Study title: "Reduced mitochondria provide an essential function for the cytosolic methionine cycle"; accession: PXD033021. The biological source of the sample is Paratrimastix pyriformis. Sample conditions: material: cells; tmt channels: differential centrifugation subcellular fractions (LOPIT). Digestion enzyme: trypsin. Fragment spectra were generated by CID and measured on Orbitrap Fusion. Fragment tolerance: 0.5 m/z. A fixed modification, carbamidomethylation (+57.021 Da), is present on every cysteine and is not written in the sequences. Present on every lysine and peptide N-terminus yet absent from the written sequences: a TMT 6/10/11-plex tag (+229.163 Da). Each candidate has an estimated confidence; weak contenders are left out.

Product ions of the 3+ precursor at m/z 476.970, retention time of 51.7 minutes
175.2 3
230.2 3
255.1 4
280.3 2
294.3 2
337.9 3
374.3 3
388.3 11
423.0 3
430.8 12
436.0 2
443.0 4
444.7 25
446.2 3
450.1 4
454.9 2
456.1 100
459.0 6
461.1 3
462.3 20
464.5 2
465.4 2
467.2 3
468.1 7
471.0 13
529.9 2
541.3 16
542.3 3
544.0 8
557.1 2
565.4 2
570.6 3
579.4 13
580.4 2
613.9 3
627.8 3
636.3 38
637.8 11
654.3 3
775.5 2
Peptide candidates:
* KSTIPTAPR (confidence 99%)
Formula: C58[13C]8H115N15[15N]2O17; Explained intensity: 28%; Protein match: Uncharacterized protein (PAPYR_1424, A0ABQ8USX6); Taxon: Paratrimastix pyriformis; Precursor neutral mass: 1427.888 Da; Specificity: one end was not made by the enzyme
Ion assignments: 444.7 b4++; 541.3 y5+; 471.0 prec-H2O+++; 579.4 b7++; 388.3 b3++; 544.0 b6++; 175.2 y1+; 542.3 y5+ 13C; 654.3 y6+; 294.3 b1++; 775.5 b3+